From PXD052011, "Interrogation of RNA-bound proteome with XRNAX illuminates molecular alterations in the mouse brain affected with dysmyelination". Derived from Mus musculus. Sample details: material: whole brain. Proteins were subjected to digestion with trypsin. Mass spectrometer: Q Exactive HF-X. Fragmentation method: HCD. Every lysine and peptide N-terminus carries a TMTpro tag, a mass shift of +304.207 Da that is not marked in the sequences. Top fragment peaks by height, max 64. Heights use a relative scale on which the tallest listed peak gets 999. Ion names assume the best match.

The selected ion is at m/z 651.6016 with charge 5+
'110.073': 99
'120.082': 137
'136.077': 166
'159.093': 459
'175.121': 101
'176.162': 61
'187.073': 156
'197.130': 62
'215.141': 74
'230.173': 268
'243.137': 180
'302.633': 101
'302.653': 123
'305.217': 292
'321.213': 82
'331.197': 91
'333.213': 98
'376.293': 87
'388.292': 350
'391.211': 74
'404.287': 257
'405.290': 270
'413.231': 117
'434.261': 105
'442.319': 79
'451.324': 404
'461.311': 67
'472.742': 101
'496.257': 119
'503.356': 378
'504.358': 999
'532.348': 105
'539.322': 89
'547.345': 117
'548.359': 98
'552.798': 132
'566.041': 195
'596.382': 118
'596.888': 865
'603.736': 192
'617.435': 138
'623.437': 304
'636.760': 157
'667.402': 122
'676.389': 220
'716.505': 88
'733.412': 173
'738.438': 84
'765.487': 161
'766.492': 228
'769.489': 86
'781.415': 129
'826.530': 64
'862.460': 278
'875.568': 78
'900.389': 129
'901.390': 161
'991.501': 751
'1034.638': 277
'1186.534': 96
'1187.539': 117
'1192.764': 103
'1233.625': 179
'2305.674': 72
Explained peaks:
- y1 +K, 451.324
- y2^2 +K, 442.319
- y4^2 +PD, 548.359
- y5 +P, 1192.764
- y5^2, 596.888
- y7^3 +AK, 566.041
- y8^3 +L, 603.736
- y9^3 +V, 636.760
- b1 +E, 434.261
- b2 +I, 547.345
- b3 +E, 676.389
- b4 +G, 733.412
- b5 +E, 862.460
- b6 +E, 991.501
- b8 +IE, 1233.625
- int. LAK, 617.435
- int. VLAK, 716.505
- cleaved tag, 305.217
Ranked matches: {"EIEGEEIEIVLAKPPDKK": 0.99}
Modifications: only the fixed ones
Chemical formula: C123[13C]28H253N25[15N]8O43
Monoisotopic mass: 3252.9327 Da
Intensity explained: 37%
Bond coverage: 14 of 17
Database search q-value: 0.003
Taxon: Mus musculus
Stretches of unproven order: I7-E8, A12-K13, P15-D16